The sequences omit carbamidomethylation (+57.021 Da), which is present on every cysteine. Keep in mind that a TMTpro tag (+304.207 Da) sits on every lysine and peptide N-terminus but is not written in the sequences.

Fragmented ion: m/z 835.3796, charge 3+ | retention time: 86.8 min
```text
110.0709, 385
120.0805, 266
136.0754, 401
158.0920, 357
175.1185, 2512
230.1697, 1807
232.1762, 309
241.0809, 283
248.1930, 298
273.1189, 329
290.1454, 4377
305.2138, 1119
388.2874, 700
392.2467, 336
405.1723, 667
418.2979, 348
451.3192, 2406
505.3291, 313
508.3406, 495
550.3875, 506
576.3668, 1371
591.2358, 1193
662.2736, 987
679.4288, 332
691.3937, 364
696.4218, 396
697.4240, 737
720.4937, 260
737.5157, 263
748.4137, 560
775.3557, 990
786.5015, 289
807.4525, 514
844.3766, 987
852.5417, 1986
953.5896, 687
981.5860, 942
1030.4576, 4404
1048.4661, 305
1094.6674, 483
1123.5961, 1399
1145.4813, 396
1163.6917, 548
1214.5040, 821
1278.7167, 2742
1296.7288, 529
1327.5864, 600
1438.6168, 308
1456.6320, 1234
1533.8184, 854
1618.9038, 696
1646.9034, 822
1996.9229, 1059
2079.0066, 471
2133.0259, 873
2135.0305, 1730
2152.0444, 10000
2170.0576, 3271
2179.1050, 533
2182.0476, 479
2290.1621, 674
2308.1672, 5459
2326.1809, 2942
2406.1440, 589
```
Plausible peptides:
#1 KDELS[+79.9663]DWS[+79.9663]LAGEDDR (confident)
Mods: phosphorylation on S5 and phosphorylation on S8; Precursor mass error: +0.1 ppm; Bonds covered: 10 of 14; Protein's organism: Mus musculus
Annotation: 158.0920 y1-NH3, 175.1185 y1, 273.1189 y2-NH3, 290.1454 y2, 305.2138 intact tag, 405.1723 y3, 591.2358 y5, 662.2736 y6, 737.5157 b1, 775.3557 y7, 844.3766 y8-H3PO4, 852.5417 b2, 953.5896 a3, 981.5860 b3, 1030.4576 y9-H3PO4, 1094.6674 b4, 1145.4813 y10-H3PO4, 1163.6917 b5-H3PO4, 1278.7167 b6-H3PO4

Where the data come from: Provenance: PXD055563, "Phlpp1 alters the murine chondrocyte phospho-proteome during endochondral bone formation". Source organism: Mus musculus. Sample details: material: chondrocytes; extract: phosphopeptide enriched (Fe-NTA); fraction: 11. Digestion enzyme: trypsin. Tandem mass spectra were obtained on Orbitrap Fusion Lumos.